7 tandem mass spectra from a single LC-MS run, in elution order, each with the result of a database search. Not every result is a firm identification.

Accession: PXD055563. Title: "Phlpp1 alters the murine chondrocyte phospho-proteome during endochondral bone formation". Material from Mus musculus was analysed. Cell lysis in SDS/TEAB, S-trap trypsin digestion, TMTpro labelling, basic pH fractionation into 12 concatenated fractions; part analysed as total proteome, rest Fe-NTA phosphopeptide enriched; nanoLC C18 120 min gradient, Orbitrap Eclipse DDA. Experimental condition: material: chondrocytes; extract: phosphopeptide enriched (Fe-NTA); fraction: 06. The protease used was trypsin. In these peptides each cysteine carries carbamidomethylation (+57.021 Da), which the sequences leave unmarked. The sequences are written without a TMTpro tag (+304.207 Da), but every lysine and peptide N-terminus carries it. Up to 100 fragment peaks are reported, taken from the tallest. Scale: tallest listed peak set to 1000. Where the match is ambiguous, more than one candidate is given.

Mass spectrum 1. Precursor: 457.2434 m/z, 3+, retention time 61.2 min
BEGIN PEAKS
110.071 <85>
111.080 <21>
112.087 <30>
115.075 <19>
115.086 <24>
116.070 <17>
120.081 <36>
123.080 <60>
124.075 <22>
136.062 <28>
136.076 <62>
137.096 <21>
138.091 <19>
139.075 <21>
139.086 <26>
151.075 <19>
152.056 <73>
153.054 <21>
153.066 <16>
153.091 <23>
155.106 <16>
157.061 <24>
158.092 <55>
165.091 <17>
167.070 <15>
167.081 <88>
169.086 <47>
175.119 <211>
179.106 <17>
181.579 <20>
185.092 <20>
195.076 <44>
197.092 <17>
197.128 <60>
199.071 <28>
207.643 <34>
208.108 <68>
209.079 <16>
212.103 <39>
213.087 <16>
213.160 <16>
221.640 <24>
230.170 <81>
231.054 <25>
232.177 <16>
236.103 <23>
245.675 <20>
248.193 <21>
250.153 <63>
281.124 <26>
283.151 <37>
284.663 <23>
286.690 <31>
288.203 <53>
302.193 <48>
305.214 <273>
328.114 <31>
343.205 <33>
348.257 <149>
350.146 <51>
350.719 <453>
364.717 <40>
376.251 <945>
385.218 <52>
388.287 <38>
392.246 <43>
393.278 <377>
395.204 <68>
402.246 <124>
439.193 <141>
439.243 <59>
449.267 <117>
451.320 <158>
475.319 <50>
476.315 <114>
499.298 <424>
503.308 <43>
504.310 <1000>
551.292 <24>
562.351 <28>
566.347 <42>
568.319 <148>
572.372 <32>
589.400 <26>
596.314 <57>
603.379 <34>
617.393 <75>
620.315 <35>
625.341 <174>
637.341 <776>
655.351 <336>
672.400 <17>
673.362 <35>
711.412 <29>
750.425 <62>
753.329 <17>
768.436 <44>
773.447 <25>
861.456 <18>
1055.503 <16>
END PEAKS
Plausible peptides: {"AQISS[+79.9663]PNLR": "98%"}
Explained intensity: 48%
Cleavages seen: 7 of 8
Measured neutral mass: 1368.708 Da
Stretches of unproven order: S4-S5
Peak labels:
  112.087 imm R-17
  158.092 y1-17
  175.119 y1
  212.103 internal PN
  250.153 y4^2
  284.663 y5-98^2
  288.203 y2
  305.214 whole tag
  348.257 a1
  376.251 b1
  385.218 y3-17
  402.246 y3
  476.315 a2
  499.298 y4
  504.310 b2
  568.319 y5-98
  589.400 a3
  617.393 b3
  655.351 y6-98
  753.329 y6
  768.436 y7-98
  773.447 b5-98

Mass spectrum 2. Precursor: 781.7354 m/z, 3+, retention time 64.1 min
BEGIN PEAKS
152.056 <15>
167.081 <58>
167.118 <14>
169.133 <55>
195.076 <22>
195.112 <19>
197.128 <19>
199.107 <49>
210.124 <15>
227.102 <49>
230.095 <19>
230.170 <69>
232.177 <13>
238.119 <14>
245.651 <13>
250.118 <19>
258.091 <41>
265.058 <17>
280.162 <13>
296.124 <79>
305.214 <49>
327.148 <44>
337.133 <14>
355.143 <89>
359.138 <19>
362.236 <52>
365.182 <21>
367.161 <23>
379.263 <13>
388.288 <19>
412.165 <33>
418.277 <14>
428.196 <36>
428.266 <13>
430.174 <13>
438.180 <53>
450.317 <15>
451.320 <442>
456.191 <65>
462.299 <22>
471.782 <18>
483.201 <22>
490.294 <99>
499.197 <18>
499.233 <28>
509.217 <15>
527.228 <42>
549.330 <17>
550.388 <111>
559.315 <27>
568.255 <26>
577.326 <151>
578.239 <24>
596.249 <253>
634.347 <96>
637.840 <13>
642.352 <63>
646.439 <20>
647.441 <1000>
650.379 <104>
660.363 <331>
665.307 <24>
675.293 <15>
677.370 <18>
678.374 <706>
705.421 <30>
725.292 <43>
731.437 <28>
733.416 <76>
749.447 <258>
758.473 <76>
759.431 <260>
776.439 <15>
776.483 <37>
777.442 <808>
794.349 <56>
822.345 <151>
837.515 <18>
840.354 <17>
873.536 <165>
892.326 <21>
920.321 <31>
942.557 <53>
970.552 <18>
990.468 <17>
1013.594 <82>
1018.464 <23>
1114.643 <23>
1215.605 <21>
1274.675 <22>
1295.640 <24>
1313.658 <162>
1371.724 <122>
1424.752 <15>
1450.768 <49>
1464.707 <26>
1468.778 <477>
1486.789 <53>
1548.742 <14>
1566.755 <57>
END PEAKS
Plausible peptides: {"GQSTVPPCTAS[+79.9663]PEPVK": "99%"}
Explained intensity: 74%
Cleavages seen: 10 of 15
Measured neutral mass: 2342.184 Da
Stretches of unproven order: P6-S11
Peak labels:
  167.118 internal PP-28
  169.133 internal VP-28
  195.112 internal PP
  197.128 internal VP
  199.107 internal PE-28
  227.102 internal PE
  230.095 internal PC-28
  258.091 internal PC
  265.058 internal S[+79.9663]P
  305.214 whole tag
  355.143 internal PPC
  359.138 internal PCT
  362.236 b1
  428.266 y5-18^2
  430.174 internal PCTA
  451.320 y1
  456.191 internal PPCT
  462.299 a2
  471.782 y6-98^2
  490.294 b2
  527.228 internal PPCTA
  549.330 a3
  550.388 y2
  559.315 b3-18
  577.326 b3
  637.840 y9-98^2
  647.441 y3
  650.379 a4
  660.363 b4-18
  678.374 b4
  749.447 a5
  758.473 y4-18
  759.431 b5-18
  776.483 y4
  777.442 b5
  873.536 y5
  942.557 y6-98
  1013.594 y7-98
  1114.643 y8-98
  1215.605 b9-17
  1274.675 y9-98
  1371.724 y10-98
  1468.778 y11-98
  1548.742 y11-18
  1566.755 y11

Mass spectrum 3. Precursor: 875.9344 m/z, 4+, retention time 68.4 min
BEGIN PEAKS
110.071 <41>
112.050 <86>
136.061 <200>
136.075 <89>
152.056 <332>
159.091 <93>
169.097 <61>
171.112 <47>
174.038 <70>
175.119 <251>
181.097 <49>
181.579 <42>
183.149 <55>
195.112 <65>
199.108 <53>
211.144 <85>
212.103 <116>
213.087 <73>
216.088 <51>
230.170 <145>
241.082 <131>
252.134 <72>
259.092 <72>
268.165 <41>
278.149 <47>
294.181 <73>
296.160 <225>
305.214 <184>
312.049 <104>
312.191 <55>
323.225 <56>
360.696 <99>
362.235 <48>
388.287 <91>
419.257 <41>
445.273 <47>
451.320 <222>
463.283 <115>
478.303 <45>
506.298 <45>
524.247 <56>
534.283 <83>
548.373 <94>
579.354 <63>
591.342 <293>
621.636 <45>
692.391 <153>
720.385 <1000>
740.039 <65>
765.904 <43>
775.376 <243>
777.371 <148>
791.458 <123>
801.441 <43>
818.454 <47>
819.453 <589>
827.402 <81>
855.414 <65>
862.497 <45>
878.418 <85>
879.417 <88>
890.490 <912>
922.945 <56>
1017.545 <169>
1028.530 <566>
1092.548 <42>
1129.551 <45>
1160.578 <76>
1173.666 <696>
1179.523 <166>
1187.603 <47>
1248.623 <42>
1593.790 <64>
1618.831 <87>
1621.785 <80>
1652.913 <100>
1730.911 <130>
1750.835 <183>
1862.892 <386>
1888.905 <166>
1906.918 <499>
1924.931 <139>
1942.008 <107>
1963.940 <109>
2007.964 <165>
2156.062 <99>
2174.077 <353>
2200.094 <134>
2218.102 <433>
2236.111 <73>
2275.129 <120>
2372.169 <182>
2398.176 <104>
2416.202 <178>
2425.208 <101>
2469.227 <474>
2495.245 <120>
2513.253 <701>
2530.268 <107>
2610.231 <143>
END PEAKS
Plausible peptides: {"GTQEVAPPTPLTPTSHTANTS[+79.9663]PRPVSGMER": "65%", "GTQEVAPPTPLT[+79.9663]PTSHTANTSPRPVSGMER": "10%"}
Same sequence; the site is what is uncertain.
Measured neutral mass: 3499.708 Da
Peak labels under the best match:
  110.071 imm H
  175.119 y1
  268.165 internal VAP
  278.149 internal PPT-18
  294.181 internal TPL-18
  296.160 internal PPT
  305.214 whole tag
  312.191 internal TPL
  362.235 b1
  445.273 b2-18
  463.283 b2
  506.298 internal PPTPL
  524.247 internal PTSHT
  591.342 b3
  692.391 a4
  720.385 b4
  775.376 y7
  791.458 a5
  801.441 b5-18
  819.453 b5
  862.497 a6
  890.490 b6
  1028.530 y9
  1621.785 y15-98
  1906.918 y18-98
  2007.964 y19-98
  2218.102 y21-98
  2416.202 y23-98
  2513.253 y24-98

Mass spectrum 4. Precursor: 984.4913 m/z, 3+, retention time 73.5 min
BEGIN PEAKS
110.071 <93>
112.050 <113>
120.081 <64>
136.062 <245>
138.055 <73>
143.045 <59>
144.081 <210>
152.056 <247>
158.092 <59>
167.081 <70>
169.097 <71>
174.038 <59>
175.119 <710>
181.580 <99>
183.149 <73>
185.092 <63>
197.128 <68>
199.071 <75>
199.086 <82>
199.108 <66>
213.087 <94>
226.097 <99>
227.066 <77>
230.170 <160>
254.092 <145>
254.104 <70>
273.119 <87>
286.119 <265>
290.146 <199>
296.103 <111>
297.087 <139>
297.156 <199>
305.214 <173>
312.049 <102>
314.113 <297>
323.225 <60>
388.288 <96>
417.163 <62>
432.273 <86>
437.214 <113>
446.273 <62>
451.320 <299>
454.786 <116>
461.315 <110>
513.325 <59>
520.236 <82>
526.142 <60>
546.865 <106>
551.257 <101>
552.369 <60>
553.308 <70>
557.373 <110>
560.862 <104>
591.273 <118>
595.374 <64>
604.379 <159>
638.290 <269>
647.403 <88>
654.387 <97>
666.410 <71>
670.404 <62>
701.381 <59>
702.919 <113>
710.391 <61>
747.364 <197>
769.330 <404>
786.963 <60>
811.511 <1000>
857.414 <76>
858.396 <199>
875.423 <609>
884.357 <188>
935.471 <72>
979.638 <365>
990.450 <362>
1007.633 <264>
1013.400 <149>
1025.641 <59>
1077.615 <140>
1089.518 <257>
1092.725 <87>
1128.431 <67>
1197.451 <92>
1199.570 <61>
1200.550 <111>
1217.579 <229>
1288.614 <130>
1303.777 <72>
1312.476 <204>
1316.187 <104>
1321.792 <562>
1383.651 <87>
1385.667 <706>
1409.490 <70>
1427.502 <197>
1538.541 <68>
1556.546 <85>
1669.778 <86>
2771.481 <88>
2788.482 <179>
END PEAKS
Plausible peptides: {"RLPAS[+79.9663]PVISNM[+15.9949]PAQVDQGVATEDR": "99%"}
Explained intensity: 48%
Cleavages seen: 14 of 23
Measured neutral mass: 2950.452 Da
Stretches of unproven order: L2-V7, I8-N10, G18-V19, T21-E22
Peak labels:
  158.092 y1-17
  169.097 internal PA
  175.119 y1
  197.128 internal PV
  273.119 y2-17
  290.146 y2
  297.156 internal PAQ
  305.214 whole tag
  417.163 internal ATED
  454.786 b6-98^2
  461.315 b1
  520.236 y4
  553.308 b7^2
  557.373 b2-17
  560.862 b8-98^2
  591.273 y5
  604.379 b9-98^2
  701.381 b10-18^2
  710.391 b10^2
  747.364 y7
  811.511 b5-98
  857.414 y8-18
  858.396 y8-17
  875.423 y8
  990.450 y9
  1007.633 b7-98
  1089.518 y10
  1199.570 y11-18
  1200.550 y11-17
  1217.579 y11
  1288.614 y12
  1321.792 b10-98
  1385.667 y13
  1669.778 y16-64

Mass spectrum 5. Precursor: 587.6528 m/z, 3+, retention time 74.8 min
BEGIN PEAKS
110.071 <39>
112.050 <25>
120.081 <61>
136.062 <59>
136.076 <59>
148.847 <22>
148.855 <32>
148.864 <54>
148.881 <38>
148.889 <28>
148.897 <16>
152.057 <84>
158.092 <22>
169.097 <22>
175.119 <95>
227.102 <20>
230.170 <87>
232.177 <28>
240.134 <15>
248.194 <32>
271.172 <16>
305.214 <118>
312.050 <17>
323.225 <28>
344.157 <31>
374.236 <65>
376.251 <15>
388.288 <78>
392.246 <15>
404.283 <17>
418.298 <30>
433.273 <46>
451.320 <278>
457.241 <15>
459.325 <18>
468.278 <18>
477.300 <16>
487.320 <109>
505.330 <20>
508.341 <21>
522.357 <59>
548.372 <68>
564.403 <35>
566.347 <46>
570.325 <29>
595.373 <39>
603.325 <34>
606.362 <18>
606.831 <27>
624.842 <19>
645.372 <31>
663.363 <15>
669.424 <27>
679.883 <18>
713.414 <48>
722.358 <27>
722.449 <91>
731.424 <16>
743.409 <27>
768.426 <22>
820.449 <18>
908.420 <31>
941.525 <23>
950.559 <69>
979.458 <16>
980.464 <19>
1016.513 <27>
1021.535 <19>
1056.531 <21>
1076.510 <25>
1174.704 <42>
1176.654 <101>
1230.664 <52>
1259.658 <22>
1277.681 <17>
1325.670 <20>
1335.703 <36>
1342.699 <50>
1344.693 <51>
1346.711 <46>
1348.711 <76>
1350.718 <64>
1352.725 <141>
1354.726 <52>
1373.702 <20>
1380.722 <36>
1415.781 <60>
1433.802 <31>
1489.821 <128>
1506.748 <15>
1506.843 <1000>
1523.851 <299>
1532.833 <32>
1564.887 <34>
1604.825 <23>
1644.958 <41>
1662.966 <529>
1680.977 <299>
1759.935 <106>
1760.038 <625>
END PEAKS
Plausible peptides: {"S[+79.9663]LPELDRDK": "90%"}
Explained intensity: 14%
Cleavages seen: 6 of 8
Measured neutral mass: 1759.937 Da
Stretches of unproven order: P3-E4, L5-D6
Peak labels:
  305.214 whole tag
  451.320 y1
  487.320 b2-98
  566.347 y2
  606.831 b8-98^2
  645.372 y8^2
  713.414 b4-98
  722.449 y3
  820.449 y4-17
  941.525 b6-98
  950.559 y5
  1176.654 y7

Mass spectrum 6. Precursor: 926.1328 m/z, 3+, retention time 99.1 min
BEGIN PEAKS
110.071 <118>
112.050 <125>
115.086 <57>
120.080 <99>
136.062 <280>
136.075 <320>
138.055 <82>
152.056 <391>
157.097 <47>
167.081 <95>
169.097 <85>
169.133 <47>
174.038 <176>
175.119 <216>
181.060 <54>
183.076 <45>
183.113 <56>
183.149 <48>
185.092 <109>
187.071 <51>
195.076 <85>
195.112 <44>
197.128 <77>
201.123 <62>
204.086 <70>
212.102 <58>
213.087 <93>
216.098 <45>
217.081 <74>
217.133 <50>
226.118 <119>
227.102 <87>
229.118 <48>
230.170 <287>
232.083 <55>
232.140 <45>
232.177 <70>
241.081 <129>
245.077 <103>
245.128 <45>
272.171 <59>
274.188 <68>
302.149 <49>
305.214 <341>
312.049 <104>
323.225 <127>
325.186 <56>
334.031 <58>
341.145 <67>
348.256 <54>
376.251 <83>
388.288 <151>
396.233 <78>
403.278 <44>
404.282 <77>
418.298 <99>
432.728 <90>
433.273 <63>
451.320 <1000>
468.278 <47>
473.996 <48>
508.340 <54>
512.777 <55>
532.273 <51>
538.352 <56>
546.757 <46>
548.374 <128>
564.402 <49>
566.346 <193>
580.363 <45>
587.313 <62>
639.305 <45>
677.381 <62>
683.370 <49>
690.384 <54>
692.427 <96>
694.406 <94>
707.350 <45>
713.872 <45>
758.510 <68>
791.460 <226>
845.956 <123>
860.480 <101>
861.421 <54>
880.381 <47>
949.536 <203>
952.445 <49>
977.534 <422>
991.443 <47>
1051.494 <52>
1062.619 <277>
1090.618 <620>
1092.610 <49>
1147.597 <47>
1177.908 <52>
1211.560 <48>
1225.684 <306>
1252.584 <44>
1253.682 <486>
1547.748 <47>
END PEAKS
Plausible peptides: {"RNDSSILYPFGTYS[+79.9663]PQDK": "90%"}
Explained intensity: 44%
Cleavages seen: 9 of 17
Measured neutral mass: 2775.377 Da
Stretches of unproven order: R1-D3, P9-S14
Peak labels:
  120.080 imm F
  136.075 imm Y
  302.149 internal PFG
  305.214 whole tag
  341.145 internal PQD
  396.233 y4^2
  432.728 b5^2
  451.320 y1
  566.346 y2
  677.381 y3-17
  690.384 b3
  694.406 y3
  791.460 y4
  860.480 y5-98
  949.536 a6
  977.534 b6
  1062.619 a7
  1090.618 b7
  1225.684 a8
  1253.682 b8

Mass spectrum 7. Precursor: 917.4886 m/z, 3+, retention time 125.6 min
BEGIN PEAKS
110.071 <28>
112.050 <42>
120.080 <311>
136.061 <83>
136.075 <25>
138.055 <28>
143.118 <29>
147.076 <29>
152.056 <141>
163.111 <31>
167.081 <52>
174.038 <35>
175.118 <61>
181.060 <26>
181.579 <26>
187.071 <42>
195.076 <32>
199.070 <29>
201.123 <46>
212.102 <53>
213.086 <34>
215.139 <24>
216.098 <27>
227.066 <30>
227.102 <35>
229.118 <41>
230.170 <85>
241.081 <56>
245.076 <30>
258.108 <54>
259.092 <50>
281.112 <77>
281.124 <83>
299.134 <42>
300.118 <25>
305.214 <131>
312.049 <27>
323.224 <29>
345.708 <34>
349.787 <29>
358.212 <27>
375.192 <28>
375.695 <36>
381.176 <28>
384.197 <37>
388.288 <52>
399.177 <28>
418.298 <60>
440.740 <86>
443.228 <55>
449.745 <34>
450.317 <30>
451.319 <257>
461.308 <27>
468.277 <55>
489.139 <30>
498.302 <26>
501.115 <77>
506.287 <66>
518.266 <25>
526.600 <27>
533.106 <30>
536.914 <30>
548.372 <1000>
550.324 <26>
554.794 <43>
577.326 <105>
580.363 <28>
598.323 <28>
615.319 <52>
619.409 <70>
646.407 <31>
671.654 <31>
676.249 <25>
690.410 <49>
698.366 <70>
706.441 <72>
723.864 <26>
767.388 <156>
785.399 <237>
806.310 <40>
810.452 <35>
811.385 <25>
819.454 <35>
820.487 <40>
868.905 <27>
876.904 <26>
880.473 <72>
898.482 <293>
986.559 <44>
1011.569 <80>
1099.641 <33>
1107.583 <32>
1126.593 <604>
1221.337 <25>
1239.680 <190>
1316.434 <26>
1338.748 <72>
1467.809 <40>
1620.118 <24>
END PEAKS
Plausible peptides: {"YETSLLDLVQSLS[+79.9663]PNSAPK": "99%"}
Explained intensity: 54%
Cleavages seen: 13 of 18
Measured neutral mass: 2749.444 Da
Stretches of unproven order: E2-T3, Q10-P14
Peak labels:
  136.075 imm Y
  201.123 internal SL
  212.102 internal PN
  216.098 internal QS
  229.118 internal LD
  281.124 internal PNS-18
  299.134 internal PNS
  305.214 whole tag
  451.319 y1
  468.277 b1
  548.372 y2
  550.324 y8-98^2
  619.409 y3
  698.366 b3
  706.441 y4
  767.388 b4-18
  785.399 b4
  820.487 y5
  880.473 b5-18
  898.482 b5
  986.559 y7-98
  1011.569 b6
  1099.641 y8-98
  1126.593 b7
  1239.680 b8
  1338.748 b9